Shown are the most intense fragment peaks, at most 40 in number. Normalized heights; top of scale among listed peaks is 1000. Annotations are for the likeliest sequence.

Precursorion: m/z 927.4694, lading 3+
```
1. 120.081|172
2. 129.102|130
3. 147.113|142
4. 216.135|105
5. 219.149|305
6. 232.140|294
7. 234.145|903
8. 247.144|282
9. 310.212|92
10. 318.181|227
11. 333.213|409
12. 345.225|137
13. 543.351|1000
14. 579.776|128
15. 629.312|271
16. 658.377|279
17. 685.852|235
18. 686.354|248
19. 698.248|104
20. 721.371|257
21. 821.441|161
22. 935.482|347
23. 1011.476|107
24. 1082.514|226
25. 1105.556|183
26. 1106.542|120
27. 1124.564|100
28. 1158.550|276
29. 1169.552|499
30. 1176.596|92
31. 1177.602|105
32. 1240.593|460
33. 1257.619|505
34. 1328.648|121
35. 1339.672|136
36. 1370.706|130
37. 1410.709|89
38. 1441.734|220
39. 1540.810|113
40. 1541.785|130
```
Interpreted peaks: y1 at 147.11 | y2 at 234.15 | y3 at 333.21 | y5 at 543.35 | y6 at 658.38 | y7 at 821.44 | y8 at 935.48 | y9 at 1082.51 | y10 at 1169.55 | y11 at 1240.59 | y12 at 1339.67 | y13 at 1410.71 | b2 at 247.14 | b3 at 318.18 | b10 at 1158.55 | b10++ at 579.78 | b11 at 1257.62 | b11++ at 629.31 | b12 at 1370.71 | b12++ at 685.85 | b13 at 1441.73 | b13++ at 721.37 | b14 at 1540.81 | y1-H2O at 129.10 | y2-H2O at 216.14 | y10-CH4SO at 1105.56 | y11-CH4SO at 1176.60 | a2 at 219.15 | internal-PIV at 310.21 | F immonium at 120.08 | b12++ M+1 at 686.35 | y11-CH4SO M+1 at 1177.60
Rank 1: FVAFYTKGDEVIAVASM[+15.9949]NYDPIVSK
Chance of being right: 99%
Elemental formula: C128H194N28O39S
Precursor mass error: +3.1 ppm
Bonds covered: 16 of 24
Organism: Homo sapiens
Order taken from the database: F1-V2, F4-E10, P21-I22

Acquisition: Sample origin: Homo sapiens. Cleaved with trypsin. Ions fragmented via HCD.